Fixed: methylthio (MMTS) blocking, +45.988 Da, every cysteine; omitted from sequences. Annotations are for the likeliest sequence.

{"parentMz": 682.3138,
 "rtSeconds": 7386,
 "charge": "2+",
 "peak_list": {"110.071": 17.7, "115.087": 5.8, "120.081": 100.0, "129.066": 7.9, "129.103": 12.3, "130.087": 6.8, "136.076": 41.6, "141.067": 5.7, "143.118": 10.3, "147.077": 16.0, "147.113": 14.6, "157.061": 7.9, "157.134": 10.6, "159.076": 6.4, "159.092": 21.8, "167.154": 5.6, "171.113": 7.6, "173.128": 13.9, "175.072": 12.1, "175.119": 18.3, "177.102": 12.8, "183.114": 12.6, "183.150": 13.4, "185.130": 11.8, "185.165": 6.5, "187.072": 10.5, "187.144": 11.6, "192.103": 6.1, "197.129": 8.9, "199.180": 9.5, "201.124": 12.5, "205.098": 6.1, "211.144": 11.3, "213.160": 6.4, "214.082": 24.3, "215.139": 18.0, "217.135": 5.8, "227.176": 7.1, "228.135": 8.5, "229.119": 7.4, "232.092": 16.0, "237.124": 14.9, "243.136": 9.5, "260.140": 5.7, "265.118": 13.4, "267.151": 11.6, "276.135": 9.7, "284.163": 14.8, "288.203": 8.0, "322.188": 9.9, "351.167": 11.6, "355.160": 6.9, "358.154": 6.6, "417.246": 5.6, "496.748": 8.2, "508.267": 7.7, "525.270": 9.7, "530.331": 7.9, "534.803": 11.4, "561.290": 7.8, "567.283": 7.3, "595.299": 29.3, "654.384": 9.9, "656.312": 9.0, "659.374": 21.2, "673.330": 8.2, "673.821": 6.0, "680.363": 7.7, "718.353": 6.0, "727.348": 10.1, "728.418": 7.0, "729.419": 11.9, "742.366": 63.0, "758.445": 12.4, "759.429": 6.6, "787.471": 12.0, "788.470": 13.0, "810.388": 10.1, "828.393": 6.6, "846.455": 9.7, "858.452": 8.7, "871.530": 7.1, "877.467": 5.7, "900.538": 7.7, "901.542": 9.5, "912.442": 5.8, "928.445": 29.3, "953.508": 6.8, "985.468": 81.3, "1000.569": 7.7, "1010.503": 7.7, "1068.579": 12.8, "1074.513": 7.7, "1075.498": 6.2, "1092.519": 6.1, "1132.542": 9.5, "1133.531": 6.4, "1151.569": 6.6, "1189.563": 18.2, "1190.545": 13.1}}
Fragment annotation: 175.12 = y1, 322.19 = y2, 508.27 = y3, 595.30 = y4, 742.37 = y5, 928.45 = y6, 985.47 = y7, 1132.54 = y8, 1189.56 = y9, 175.07 = b2, 232.09 = b3, 157.06 = b2-H2O, 214.08 = b3-H2O, 147.08 = a2, 120.08 = immonium F, 159.09 = immonium W
Rank 1: SSGFGWFSWFR
Posterior probability: 0.99
Modified residues: none
Theoretical neutral mass: 1362.6146 Da
Matched intensity: 36%
Observed mass: 1362.613 Da

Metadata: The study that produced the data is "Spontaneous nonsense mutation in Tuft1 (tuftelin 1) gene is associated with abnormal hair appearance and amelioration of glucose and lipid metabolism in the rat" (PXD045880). Material from Rattus norvegicus was analysed. The proteins underwent trypsin digestion. Fragmentation: HCD; instrument: Orbitrap Exploris 480.